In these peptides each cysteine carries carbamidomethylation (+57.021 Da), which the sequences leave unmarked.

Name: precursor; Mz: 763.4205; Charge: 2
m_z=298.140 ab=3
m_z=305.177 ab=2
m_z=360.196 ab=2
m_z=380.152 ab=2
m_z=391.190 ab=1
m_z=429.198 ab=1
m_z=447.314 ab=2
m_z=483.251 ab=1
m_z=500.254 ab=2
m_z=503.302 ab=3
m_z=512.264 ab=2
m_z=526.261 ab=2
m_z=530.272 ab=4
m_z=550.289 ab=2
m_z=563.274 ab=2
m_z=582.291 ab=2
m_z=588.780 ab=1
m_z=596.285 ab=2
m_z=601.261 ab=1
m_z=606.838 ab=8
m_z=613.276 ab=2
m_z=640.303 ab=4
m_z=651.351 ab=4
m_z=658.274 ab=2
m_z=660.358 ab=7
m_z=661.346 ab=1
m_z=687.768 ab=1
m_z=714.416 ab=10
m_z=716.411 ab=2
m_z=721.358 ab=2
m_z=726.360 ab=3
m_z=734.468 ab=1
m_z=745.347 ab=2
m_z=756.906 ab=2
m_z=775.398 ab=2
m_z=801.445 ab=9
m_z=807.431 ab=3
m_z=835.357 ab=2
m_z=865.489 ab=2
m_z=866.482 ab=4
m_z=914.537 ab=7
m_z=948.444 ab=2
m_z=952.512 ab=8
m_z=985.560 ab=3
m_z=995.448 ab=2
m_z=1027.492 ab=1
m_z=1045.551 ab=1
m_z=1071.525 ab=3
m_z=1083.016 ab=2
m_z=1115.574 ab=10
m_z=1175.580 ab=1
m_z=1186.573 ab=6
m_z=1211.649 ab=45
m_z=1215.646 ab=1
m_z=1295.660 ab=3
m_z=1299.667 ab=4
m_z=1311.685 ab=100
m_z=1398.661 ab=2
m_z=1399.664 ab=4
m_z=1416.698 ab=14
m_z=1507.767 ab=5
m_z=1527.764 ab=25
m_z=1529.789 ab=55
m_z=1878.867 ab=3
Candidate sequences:
1. TIPVYSTINGFVSK 90%
Modified residues: none; Monoisotopic mass: 1524.8188 Da; Mass error: +5.0 ppm; Backbone bonds with an ion: 5 of 13; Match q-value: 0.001; Protein match: Membrane fusion protein, cobalt-zinc-cadmium efflux system (SAMN05444388_1254, A0A1M6Y228); Organism: Flavobacterium johnsoniae; Residues the ladder does not order: T1-I2, P3-V4, T7-I8, N9-K14
Matched peaks: 651.351 [y(6)] | 661.346 [b(6)] | 865.489 [y(8)] | 952.512 [y(9)] | 1115.574 [y(10)] | 1311.685 [y(12)]

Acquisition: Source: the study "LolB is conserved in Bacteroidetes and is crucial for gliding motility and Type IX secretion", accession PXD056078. The sample was sourced from Flavobacterium johnsoniae. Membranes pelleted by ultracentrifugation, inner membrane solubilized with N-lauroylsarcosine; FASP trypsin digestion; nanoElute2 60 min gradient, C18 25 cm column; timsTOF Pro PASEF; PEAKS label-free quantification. For digestion, trypsin was used. What were the spectra measured on? timsTOF Pro.